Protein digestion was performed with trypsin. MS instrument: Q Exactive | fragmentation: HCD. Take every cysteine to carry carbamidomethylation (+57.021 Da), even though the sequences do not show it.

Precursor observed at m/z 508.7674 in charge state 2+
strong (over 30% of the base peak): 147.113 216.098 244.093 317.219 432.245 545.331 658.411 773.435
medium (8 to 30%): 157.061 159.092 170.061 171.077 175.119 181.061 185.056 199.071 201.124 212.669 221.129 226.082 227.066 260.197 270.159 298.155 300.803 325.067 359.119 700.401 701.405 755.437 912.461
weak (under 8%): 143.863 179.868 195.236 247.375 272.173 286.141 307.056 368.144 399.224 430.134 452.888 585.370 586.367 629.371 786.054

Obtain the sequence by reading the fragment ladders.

At charge 2+, a precursor m/z of 508.7674 gives a neutral mass of 1015.520 Da.

Series: y; read from: C-terminus; start: water plus a proton (19.018):
y1 147.113: +128.095 = K
y2 260.197: +113.084 = L/I
y3 317.219: +57.022 = G
y4 432.245: +115.026 = possibly D
y5 545.331: +113.086 = L/I
y6 658.411: +113.080 = L/I
y7 773.435: +115.024 = D
Gap between the last y ion and the whole peptide (MH+): 243.09 = a gap (could be D + Q, or E + N, or G + W, in either order)

From the N-terminus, the b series, with one proton (1.007) as its origin:
b2 244.093: +243.086 = a gap (could be D + Q, or E + N, or G + W, in either order)
b3 359.119: +115.026 = D

What the steps support is {243.086}DLL{115.026}GLK; they leave the rest open. Any L could be I.

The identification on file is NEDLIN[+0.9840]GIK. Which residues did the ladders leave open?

NE accounts for the 243.086 gap (calc. 243.086).
N[+0.9840] accounts for the 115.026 gap (calc. 115.027).
The peptide's calculated mass is 1015.519 Da.

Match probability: 0.99
Matched peaks:
432.25: y4
216.10: a2
317.22: y3
773.44: y7
545.33: y5
244.09: b2
147.11: y1
658.41: y6
226.08: b2-H2O
359.12: b3
755.44: y7-H2O
227.07: b2-NH3
260.20: y2
286.14: int IN[+0.9840]G
399.22: int LIN[+0.9840]G